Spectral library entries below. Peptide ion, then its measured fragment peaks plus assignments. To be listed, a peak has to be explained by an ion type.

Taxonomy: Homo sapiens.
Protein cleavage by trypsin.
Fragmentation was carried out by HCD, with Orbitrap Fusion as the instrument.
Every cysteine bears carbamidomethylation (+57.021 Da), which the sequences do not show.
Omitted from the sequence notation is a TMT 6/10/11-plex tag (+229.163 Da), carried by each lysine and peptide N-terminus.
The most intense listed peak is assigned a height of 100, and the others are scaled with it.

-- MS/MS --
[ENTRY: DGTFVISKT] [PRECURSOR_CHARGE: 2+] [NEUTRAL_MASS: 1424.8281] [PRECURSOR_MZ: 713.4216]
mass/charge, rel. int. (%), Ion
120.081, 10, imm. F
230.170, 100, tag ion
345.197, 14, b1
477.322, 14, y2
503.265, 10, b3
564.353, 17, y3
650.337, 15, b4
653.895, 13, b8 2+
677.439, 13, y4
704.424, 15, parent-H2O 2+
749.404, 24, b5
776.507, 8, y5
862.487, 26, b6
949.519, 10, b7
950.528, 10, b7 isotope
1081.652, 10, y8
ID confidence: confident, 99%

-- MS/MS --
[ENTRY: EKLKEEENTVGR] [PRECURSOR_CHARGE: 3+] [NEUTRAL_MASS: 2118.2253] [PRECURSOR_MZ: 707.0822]
mass/charge, rel. int. (%), Ion
175.119, 33, y1
230.170, 96, tag ion
546.302, 18, y5
701.081, 25, parent-H2O 3+
701.409, 100, parent-NH3 3+
722.948, 14, b6 2+
787.476, 16, b7 2+
804.388, 23, y7
844.496, 19, b8 2+
881.000, 33, y11 2+
973.052, 53, b11 2+
ID confidence: confident, 98%

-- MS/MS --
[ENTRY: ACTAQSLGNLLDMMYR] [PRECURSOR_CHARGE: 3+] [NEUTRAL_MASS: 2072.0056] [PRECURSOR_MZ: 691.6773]
mass/charge, rel. int. (%), Ion
101.071, 9, imm. Q
172.072, 10, internal GN
173.128, 7, internal SL-CO
175.119, 17, y1
200.103, 5, internal AQ
201.123, 8, internal SL
230.169, 5, tag ion
285.155, 12, internal LGN
301.207, 5, b1
321.156, 11, y2-NH3
338.183, 10, y2
372.188, 5, internal SLGN
461.237, 12, b2
469.222, 11, y3
534.289, 7, a3
544.274, 13, b3-H2O
562.285, 46, b3
583.239, 5, y4-NH3
600.263, 62, y4
605.327, 12, a4
615.310, 7, b4-H2O
633.323, 83, b4
715.290, 65, y5
733.385, 7, a5
761.381, 64, b5
820.415, 8, a6
828.375, 85, y6
830.402, 59, b6-H2O
848.414, 61, b6
941.458, 20, y7
961.496, 11, b7
1018.518, 15, b8
1055.501, 31, y8
1095.496, 21, y9-NH3
1112.522, 100, y9
1132.559, 19, b9
1225.610, 8, y10
1295.613, 6, y11-NH3
1312.641, 16, y11
ID confidence: confident, 99%

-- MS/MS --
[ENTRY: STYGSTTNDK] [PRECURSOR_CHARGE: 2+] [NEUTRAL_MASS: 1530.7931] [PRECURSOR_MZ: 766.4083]
mass/charge, rel. int. (%), Ion
230.170, 94, tag ion
289.206, 11, a1
317.202, 27, b1
376.275, 100, y1
390.255, 9, a2
418.249, 26, b2
491.300, 9, y2
553.317, 14, a3
581.313, 21, b3
605.347, 10, y3
638.336, 14, b4
706.394, 10, y4
725.367, 19, b5
757.400, 40, parent-H2O 2+
807.441, 14, y5
826.415, 10, b6
894.475, 14, y6
927.463, 7, b7
951.494, 41, y7
1041.509, 9, b8
1114.556, 22, y8
1156.531, 67, b9
1215.605, 20, y9
ID confidence: confident, 99%